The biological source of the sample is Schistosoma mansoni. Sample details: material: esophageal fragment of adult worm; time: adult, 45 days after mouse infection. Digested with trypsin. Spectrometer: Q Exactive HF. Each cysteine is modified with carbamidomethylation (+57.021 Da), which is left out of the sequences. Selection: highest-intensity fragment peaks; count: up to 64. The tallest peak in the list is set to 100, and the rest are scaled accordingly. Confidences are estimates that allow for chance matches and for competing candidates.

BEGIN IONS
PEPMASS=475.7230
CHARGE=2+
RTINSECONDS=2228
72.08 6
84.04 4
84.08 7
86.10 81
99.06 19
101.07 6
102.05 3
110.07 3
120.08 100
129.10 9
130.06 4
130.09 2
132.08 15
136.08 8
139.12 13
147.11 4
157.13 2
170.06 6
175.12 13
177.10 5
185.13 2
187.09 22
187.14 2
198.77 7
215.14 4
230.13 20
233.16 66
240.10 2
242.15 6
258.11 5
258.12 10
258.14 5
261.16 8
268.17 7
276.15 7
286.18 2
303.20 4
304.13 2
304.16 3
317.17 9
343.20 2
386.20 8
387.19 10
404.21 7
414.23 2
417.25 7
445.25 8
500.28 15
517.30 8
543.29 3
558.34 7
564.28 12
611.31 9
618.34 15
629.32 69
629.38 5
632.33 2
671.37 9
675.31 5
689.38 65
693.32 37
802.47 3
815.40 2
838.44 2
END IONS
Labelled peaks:
84.04 immonium E-H2O
86.10 immonium L/I
102.05 immonium E
175.12 y1
230.13 a2
258.12 b2
304.16 y2
417.25 y3
500.28 y4-CH4SO
564.28 y4
629.32 y5-CH4SO
675.31 y5-H2O
693.32 y5
815.40 y6-CH4SO
Rank 1: AWEM(+15.99)LER
Chance of being right: 0.99
PTMs: oxidation on M4; Formula: C41H63N11O13S; Matched intensity: 34%; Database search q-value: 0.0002; Protein match: Spectrin beta chain (A0A3Q0KNV9); Protein's organism: Schistosoma mansoni; Neutral mass: 949.431 Da
Looks chimeric with: FIATLQEK [z=2] - y1 147.11, b2 261.16, y2 276.15, y3 404.21, y4 517.30, y5 618.34, y6 689.38, y7 802.47